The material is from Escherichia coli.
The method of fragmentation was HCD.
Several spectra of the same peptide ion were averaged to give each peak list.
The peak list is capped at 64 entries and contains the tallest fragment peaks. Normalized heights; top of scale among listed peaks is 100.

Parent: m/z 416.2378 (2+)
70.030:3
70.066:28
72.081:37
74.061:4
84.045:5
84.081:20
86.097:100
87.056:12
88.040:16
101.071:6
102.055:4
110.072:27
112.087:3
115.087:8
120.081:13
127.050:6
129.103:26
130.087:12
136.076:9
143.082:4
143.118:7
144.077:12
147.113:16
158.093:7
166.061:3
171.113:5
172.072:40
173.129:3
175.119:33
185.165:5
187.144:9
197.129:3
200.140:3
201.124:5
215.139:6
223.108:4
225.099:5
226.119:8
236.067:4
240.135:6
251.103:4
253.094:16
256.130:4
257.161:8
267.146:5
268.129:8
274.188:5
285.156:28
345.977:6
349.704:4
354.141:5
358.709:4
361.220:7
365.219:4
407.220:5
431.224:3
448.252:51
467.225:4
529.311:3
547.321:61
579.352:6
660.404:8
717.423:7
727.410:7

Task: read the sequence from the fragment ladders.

Precursor m/z = 416.2378, charge = 2+, neutral mass = 830.461 Da.

y series from the C-terminal end, starting value H2O + H+ (19.018):
y1 175.119: +156.101 = R
y2 274.188: +99.069 = V
y3 361.220: +87.032 = S
y4 448.252: +87.032 = S
y5 547.321: +99.069 = V
y6 660.404: +113.083 = L/I
y7 717.423: +57.019 = G
How far from the last y ion to MH+? 114.05 = N

With a proton (1.007) as the starting point, the b ladder from the N-terminus reads:
b2 172.072: +171.065 = perhaps G + N (order unknown)
b3 285.156: +113.084 = L/I

The peptide that matches is NGLVSSVR, with a calculated mass of 830.461 Da. The mass differences alone cannot distinguish L from I.

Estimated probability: 99%
Peaks accounted for:
- y1, 175.119
- y2, 274.188
- y3, 361.220
- y4, 448.252
- y5, 547.321
- y6, 660.404
- y7, 717.423
- b2, 172.072
- b3, 285.156
- y1-NH3, 158.093
- y4-NH3, 431.224
- y5-H2O, 529.311
- b3-H2O, 267.146
- b3-NH3, 268.129
- a1, 87.056
- a2, 144.077
- a3, 257.161
- internal-GL-CO, 143.118
- internal-GL, 171.113
- immonium V, 72.081
- immonium L/I, 86.097
- immonium R-NH3, 112.087